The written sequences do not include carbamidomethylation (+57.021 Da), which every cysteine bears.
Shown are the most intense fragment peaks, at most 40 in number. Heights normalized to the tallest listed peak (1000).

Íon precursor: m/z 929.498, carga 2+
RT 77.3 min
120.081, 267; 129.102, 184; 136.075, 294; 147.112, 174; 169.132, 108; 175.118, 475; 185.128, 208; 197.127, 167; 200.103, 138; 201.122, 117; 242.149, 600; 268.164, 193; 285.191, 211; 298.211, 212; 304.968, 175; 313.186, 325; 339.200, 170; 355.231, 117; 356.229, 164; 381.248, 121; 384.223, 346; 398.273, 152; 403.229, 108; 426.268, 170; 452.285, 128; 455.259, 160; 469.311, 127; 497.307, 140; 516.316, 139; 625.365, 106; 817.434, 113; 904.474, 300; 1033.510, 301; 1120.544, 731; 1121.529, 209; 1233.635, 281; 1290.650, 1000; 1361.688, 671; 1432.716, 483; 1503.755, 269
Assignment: GALLAAAGLSESATEIVER
ID confidence: very strong, 99%
Could also be: none
Modified residues: none | Molecular formula: C79H136N22O29 | Theoretical neutral mass: 1856.9844 Da | Observed mass: 1856.981 Da | Cleavage: one end was not made by the enzyme | Residues the ladder does not order: G1-L3, A13-E15, V17-E18
Marked peaks:
y1: 175.118
internal AL: 185.128
internal AAG: 200.103
internal LS: 201.122
b3: 242.149
internal ALL: 298.211
internal AAGL: 313.186
b4: 355.231
a5: 398.273
y3: 403.229
b5: 426.268
a6: 469.311
b6: 497.307
y4: 516.316
b8: 625.365
y7: 817.434
y8: 904.474
y9: 1033.510
y10: 1120.544
y11: 1233.635
y12: 1290.650
y13: 1361.688
y14: 1432.716
y15: 1503.755

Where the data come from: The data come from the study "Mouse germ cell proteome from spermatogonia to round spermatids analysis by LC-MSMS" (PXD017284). Sample from Mus musculus. Digest: trypsin. Instrument: Q Exactive HF, HCD.